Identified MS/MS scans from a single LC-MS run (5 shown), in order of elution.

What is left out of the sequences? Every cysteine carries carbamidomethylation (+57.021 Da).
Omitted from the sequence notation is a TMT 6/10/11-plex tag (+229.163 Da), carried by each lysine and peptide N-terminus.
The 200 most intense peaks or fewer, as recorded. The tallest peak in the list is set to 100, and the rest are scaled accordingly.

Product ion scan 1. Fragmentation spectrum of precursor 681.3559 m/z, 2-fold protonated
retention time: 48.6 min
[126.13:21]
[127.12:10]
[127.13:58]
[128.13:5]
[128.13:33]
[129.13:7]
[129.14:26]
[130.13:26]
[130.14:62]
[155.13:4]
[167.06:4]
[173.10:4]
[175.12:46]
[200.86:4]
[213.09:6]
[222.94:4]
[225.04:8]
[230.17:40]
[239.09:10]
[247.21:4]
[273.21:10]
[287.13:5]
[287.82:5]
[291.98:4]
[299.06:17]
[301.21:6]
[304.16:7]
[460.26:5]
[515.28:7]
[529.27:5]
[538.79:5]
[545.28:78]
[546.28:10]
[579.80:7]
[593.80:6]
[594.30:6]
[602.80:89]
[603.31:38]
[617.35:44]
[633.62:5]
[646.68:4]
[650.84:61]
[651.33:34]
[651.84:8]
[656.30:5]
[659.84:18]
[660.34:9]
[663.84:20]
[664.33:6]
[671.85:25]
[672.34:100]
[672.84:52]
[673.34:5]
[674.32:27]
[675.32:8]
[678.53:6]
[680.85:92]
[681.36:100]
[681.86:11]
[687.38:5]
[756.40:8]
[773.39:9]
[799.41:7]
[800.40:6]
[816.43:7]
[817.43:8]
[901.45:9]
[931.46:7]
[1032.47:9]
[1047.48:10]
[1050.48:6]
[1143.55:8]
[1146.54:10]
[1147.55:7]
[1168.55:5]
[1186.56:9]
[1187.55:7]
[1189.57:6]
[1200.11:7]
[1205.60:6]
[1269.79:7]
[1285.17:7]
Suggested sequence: AEDEVQRER at M+1 (almost certain, 99%)
Calculated mass: 1359.6945 Da
Source protein: Heat shock 70 kDa protein 1A (HSPA1A, P0DMV8)
Observed mass: 1360.697 Da (M+1 peak)
Peak annotations:
mz,ion
126.13,tag reporter
127.12,tag reporter
127.13,tag reporter
128.13,tag reporter
128.13,tag reporter
129.13,tag reporter
129.14,tag reporter
130.13,tag reporter
130.14,tag reporter
175.12,y1
230.17,whole tag
273.21,a1
287.13,y2-NH3
301.21,b1
304.16,y2
460.26,y3
529.27,b7²⁺
545.28,b3
546.28,b3 M+1
593.80,b8²⁺
594.30,b8²⁺ M+1
656.30,b4-H2O
671.85,prec-H2O²⁺
672.34,prec-NH3²⁺
672.84,prec-NH3²⁺ M+1
673.34,prec-NH3²⁺ M+2
674.32,b4
675.32,b4 M+1
680.85,prec²⁺
681.36,prec²⁺ M+1
681.86,prec²⁺ M+2
687.38,y5
773.39,b5
799.41,y6-NH3
816.43,y6
817.43,y6 M+1
901.45,b6
931.46,y7

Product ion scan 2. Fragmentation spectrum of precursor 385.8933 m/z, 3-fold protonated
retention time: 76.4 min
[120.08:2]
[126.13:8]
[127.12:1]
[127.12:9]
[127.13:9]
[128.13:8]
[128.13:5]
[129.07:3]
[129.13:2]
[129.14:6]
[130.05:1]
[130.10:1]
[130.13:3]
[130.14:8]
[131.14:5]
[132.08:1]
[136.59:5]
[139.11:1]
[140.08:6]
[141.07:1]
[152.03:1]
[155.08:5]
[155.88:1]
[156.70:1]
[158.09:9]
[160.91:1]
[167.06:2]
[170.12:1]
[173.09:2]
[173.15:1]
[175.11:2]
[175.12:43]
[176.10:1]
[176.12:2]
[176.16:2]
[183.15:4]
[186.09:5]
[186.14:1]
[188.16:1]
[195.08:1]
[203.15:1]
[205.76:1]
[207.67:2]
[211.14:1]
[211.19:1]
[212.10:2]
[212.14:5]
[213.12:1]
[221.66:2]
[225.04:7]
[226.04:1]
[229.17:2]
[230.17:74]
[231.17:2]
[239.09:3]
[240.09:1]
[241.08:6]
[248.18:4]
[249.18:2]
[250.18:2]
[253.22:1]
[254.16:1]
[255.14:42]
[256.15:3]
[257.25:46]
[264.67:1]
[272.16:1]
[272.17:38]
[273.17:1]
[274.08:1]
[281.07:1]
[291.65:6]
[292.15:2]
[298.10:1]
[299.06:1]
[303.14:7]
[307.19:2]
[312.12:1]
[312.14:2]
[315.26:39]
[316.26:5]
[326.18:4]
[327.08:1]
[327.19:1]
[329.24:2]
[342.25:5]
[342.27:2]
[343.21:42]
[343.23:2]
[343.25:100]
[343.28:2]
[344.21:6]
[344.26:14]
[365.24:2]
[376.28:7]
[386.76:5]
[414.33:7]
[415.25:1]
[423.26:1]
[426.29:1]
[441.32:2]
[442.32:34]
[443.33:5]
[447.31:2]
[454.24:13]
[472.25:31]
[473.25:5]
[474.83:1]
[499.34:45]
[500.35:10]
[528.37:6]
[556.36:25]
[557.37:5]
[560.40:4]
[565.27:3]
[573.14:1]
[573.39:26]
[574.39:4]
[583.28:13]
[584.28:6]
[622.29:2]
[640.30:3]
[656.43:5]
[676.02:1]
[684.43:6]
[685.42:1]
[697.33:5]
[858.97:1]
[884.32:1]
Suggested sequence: IVGGQEAPR (almost certain, 99%)
Calculated mass: 1154.6611 Da
Observed mass: 1154.658 Da
Peak annotations:
mz,ion
126.13,tag reporter
127.12,tag reporter
127.12,tag reporter
127.13,tag reporter
128.13,tag reporter
128.13,tag reporter
129.13,tag reporter
129.14,tag reporter
130.13,tag reporter
130.14,tag reporter
131.14,tag reporter
136.59,y2²⁺
158.09,y1-NH3
175.12,y1
176.12,y1 M+1
186.09,int GQ
230.17,whole tag
231.17,whole tag M+1
254.16,y2-H2O
255.14,y2-NH3
256.15,y2-NH3 M+1
272.17,y2
273.17,y2 M+1
291.65,y5-H2O²⁺
292.15,y5-H2O²⁺ M+1
315.26,a1
316.26,a1 M+1
326.18,y3-NH3
327.19,y3-NH3 M+1
343.21,y3
343.25,b1
344.26,b1 M+1
414.33,a2
442.32,b2
443.33,b2 M+1
454.24,y4-H2O
472.25,y4
473.25,y4 M+1
499.34,b3
500.35,b3 M+1
528.37,a4
556.36,b4
557.37,b4 M+1
583.28,y5-NH3
584.28,y5-NH3 M+1
640.30,y6-NH3
656.43,a5
684.43,b5
685.42,b5 M+1
697.33,y7-NH3

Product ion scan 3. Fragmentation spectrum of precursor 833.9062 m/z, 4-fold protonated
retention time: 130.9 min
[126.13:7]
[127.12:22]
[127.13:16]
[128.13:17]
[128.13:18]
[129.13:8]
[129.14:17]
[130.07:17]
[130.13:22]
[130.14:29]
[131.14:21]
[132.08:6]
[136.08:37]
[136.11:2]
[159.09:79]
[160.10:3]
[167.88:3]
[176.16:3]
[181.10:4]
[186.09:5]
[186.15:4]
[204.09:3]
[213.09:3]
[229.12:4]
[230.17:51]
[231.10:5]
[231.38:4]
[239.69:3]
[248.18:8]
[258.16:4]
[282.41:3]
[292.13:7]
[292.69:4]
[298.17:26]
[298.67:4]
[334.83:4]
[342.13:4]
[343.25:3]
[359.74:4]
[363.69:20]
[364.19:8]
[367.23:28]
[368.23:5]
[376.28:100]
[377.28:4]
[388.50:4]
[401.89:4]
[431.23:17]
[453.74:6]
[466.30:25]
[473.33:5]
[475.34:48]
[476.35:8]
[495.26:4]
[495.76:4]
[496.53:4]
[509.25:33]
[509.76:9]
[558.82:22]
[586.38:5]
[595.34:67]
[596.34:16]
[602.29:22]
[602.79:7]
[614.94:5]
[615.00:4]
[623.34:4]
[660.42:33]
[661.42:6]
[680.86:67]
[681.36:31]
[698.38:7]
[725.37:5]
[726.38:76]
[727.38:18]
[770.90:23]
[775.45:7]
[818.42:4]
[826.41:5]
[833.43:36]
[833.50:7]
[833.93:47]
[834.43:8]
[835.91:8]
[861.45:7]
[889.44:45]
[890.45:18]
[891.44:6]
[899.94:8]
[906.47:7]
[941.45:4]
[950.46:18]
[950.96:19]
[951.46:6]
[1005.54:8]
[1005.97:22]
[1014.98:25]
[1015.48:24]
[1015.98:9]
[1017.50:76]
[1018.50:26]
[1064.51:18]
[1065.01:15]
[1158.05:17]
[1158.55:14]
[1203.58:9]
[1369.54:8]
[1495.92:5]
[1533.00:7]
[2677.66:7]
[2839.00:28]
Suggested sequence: HVEMYQWVETEESREYTEDGQVK at M+2 (almost certain, 99%)
Calculated mass: 3329.5916 Da
Source protein: Transmembrane protein 43 (TMEM43, Q9BTV4)
Observed mass: 3331.596 Da (M+2 peak)
Peak annotations:
mz,ion
126.13,tag reporter
127.12,tag reporter
127.13,tag reporter
128.13,tag reporter
128.13,tag reporter
129.13,tag reporter
129.14,tag reporter
130.13,tag reporter
130.14,tag reporter
131.14,tag reporter
136.08,imm(Y)
159.09,imm(W)
160.10,imm(W) M+1
186.09,int GQ
213.09,int ET-H2O
229.12,int VE
230.17,whole tag
231.10,int ET
292.13,int YQ
298.17,b3²⁺
298.67,b3²⁺ M+1
363.69,b4²⁺
364.19,b4²⁺ M+1
367.23,b1
368.23,b1 M+1
376.28,y1
377.28,y1 M+1
466.30,b2
475.34,y2
476.35,y2 M+1
509.25,b6²⁺
509.76,b6²⁺ M+1
586.38,y3-NH3
595.34,b3
596.34,b3 M+1
602.29,b7²⁺
602.79,b7²⁺ M+1
660.42,y4
661.42,y4 M+1
698.38,a4
726.38,b4
727.38,b4 M+1
770.90,y11²⁺
775.45,y5
826.41,y12-H2O²⁺
861.45,a5
889.44,b5
890.45,b5 M+1
899.94,y13²⁺
941.45,y14-H2O²⁺
950.46,y14²⁺
950.96,y14²⁺ M+1
1005.54,y7
1005.97,y15-H2O²⁺
1014.98,y15²⁺
1015.48,y15²⁺ M+1
1015.98,y15²⁺ M+2
1017.50,b6
1018.50,b6 M+1
1064.51,y16²⁺
1065.01,y16²⁺ M+1
1203.58,b7

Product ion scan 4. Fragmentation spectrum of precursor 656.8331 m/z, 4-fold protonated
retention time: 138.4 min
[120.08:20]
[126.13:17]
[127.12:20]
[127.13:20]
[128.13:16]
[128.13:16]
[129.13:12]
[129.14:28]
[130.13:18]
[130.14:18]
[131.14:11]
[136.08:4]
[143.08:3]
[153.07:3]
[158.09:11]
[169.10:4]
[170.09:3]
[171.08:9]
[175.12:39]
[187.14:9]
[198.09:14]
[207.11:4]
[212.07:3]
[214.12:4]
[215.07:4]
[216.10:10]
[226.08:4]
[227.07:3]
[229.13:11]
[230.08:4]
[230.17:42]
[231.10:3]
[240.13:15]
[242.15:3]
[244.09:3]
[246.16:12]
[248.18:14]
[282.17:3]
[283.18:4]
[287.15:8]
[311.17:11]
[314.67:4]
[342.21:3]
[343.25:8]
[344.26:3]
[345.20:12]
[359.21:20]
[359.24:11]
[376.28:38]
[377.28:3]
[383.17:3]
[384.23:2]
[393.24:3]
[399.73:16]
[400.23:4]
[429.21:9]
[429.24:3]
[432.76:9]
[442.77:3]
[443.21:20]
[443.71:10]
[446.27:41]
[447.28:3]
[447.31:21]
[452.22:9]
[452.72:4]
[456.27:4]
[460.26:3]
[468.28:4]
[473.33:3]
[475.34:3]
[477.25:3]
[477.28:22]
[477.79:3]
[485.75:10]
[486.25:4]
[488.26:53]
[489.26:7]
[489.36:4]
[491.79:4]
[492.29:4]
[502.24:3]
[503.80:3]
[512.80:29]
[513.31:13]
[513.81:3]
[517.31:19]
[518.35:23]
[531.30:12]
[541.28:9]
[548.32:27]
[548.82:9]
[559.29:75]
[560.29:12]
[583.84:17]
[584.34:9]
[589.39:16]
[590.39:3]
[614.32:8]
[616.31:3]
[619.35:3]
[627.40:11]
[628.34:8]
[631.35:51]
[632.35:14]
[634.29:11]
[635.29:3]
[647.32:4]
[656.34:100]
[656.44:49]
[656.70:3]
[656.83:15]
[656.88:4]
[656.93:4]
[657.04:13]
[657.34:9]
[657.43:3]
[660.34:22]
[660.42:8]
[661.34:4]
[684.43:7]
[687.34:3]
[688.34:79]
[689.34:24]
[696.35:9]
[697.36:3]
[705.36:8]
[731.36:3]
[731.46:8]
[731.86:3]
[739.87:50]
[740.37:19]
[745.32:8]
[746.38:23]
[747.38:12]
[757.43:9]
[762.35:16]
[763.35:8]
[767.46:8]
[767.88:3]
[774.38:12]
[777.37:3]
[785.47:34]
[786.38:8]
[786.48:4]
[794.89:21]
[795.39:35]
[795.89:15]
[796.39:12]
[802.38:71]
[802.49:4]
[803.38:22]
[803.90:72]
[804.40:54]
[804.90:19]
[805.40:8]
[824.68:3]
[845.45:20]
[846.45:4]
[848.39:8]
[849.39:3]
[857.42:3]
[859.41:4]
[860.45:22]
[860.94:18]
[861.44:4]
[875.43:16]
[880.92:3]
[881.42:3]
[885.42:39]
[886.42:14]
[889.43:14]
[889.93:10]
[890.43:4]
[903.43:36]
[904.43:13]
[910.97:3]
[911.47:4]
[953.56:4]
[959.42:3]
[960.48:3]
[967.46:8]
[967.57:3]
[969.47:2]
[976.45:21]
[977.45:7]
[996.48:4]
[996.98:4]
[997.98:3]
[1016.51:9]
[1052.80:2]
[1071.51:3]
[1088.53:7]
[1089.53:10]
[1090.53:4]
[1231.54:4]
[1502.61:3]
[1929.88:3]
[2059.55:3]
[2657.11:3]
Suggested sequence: EEAENTLQSFRQDVDNASLAR at M+2 (almost certain, 99%)
Calculated mass: 2621.2884 Da
Source protein: Vimentin (VIM, P08670)
Observed mass: 2623.303 Da (M+2 peak)
Peak annotations:
mz,ion
120.08,imm(F)
126.13,tag reporter
127.12,tag reporter
127.13,tag reporter
128.13,tag reporter
128.13,tag reporter
129.13,tag reporter
129.14,tag reporter
130.13,tag reporter
130.14,tag reporter
131.14,tag reporter
158.09,y1-NH3
175.12,y1
198.09,int NT-H2O
216.10,int NT
226.08,int EN-H2O
229.13,y2-NH3
230.08,int DN
230.17,whole tag
242.15,int LQ
244.09,int EN
246.16,y2
342.21,y3-NH3
359.21,b1
359.24,y3
429.24,y4-NH3
446.27,y4
447.28,y4 M+1
460.26,a2
488.26,b2
489.26,b2 M+1
517.31,y5
531.30,a3
541.28,b3-H2O
559.29,b3
560.29,b3 M+1
614.32,y6-NH3
631.35,y6
632.35,y6 M+1
660.34,a4
661.34,a4 M+1
688.34,b4
689.34,b4 M+1
696.35,y12²⁺
731.36,y13-NH3²⁺
739.87,y13²⁺
740.37,y13²⁺ M+1
746.38,y7
767.88,b11²⁺
774.38,a5
794.89,y14-H2O²⁺
795.39,y14-NH3²⁺
795.89,y14-NH3²⁺ M+1
796.39,y14-NH3²⁺ M+2
802.38,b5
803.38,b5 M+1
803.90,y14²⁺
804.40,y14²⁺ M+1
804.90,y14²⁺ M+2
805.40,y14²⁺ M+3
845.45,y8
846.45,y8 M+1
860.45,y15²⁺
860.94,y15²⁺ M+1
861.44,y15²⁺ M+2
875.43,a6
880.92,b13-NH3²⁺
881.42,b13-NH3²⁺ M+1
885.42,b6-H2O
886.42,b6-H2O M+1
889.43,b13²⁺
889.93,b13²⁺ M+1
890.43,b13²⁺ M+2
903.43,b6
904.43,b6 M+1
910.97,y16²⁺
911.47,y16²⁺ M+1
960.48,y9
996.48,b15²⁺
996.98,b15²⁺ M+1
1016.51,b7
1071.51,y10-NH3
1088.53,y10
1089.53,y10 M+1
1090.53,y10 M+2

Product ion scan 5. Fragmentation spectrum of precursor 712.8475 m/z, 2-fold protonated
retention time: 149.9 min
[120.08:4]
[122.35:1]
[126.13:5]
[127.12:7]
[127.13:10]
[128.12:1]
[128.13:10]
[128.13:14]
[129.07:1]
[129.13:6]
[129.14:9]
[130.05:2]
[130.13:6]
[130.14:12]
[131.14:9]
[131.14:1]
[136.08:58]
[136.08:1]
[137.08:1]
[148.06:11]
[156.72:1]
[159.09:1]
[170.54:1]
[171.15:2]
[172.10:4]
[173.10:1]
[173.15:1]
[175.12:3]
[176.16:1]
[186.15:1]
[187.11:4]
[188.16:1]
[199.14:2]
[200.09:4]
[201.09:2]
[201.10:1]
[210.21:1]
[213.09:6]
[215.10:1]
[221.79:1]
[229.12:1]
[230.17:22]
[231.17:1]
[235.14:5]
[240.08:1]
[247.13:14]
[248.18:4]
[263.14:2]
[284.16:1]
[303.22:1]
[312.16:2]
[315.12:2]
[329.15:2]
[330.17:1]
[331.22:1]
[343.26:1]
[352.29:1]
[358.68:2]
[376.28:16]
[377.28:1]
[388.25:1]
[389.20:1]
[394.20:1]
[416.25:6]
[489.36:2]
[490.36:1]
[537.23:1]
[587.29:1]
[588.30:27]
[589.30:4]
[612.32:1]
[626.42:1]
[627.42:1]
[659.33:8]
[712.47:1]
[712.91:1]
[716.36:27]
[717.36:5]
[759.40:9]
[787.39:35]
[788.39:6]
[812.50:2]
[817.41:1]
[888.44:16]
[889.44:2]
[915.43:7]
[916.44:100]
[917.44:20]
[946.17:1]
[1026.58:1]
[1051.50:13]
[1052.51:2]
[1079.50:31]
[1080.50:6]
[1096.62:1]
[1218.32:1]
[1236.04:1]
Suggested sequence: WGDAGAEYVVE (almost certain, 99%)
Calculated mass: 1423.6823 Da
Source protein: Glyceraldehyde-3-phosphate dehydrogenase (GAPDH, P04406)
Observed mass: 1423.680 Da
Peak annotations:
mz,ion
126.13,tag reporter
127.12,tag reporter
127.13,tag reporter
128.12,tag reporter
128.13,tag reporter
128.13,tag reporter
129.07,int AG
129.13,tag reporter
129.14,tag reporter
130.05,y1-H2O
130.13,tag reporter
130.14,tag reporter
131.14,tag reporter
131.14,tag reporter
136.08,imm(Y)
137.08,imm(Y) M+1
148.06,y1
159.09,imm(W)
171.15,int VV-CO
199.14,int VV
201.09,int AE
229.12,y2-H2O
230.17,whole tag
231.17,whole tag M+1
235.14,int YV-CO
247.13,y2
263.14,int YV
329.15,int AGAE
388.25,a1
416.25,b1
588.30,b3
589.30,b3 M+1
659.33,b4
716.36,b5
717.36,b5 M+1
759.40,a6
787.39,b6
788.39,b6 M+1
888.44,a7
889.44,a7 M+1
916.44,b7
917.44,b7 M+1
1051.50,a8
1052.51,a8 M+1
1079.50,b8
1080.50,b8 M+1

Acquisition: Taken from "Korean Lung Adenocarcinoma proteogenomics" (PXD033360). The sample material stems from Homo sapiens. Conditions of this sample: material: lung tissue; clinical group: never-smoker lung adenocarcinoma without EGFR or ALK alteration; extract: tryptic peptides, high-pH reversed-phase fraction, global proteome; fraction: 12. Protease used: trypsin. Which instrument and fragmentation? Q Exactive and HCD.